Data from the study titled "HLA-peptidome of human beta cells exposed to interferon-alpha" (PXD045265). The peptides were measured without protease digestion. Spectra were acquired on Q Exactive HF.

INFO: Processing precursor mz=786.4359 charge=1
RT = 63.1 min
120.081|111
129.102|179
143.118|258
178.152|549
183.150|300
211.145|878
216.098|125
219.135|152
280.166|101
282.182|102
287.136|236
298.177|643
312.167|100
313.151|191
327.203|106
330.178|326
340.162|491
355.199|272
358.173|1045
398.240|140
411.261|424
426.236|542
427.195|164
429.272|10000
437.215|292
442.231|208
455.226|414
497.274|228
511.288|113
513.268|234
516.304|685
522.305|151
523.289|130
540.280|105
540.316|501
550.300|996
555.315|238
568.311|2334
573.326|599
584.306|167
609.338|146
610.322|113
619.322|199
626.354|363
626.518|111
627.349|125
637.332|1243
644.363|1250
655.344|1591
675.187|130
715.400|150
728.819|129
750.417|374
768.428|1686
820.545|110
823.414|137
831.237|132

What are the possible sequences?
AAAGSPLSL, confident, 99%

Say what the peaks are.
183.150: int PL-CO, 211.145: int PL, 216.098: int AGS, 219.135: y2, 280.166: int SPL-H2O, 287.136: int AAGS, 298.177: int SPL, 313.151: int AGSP, 330.178: a5, 340.162: b5-H2O, 355.199: int GSPL, 358.173: b5, 411.261: y4-H2O, 429.272: y4, 437.215: b6-H2O, 455.226: b6, 516.304: y5, 540.316: a7, 550.300: b7-H2O, 555.315: y6-H2O, 568.311: b7, 573.326: y6, 626.354: y7-H2O, 627.349: a8, 637.332: b8-H2O, 644.363: y7, 655.344: b8, 715.400: y8, 768.428: precursor-H2O

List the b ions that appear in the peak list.
b5, b6, b7 and b8.

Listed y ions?
y2, y4, y5, y6, y7 and y8.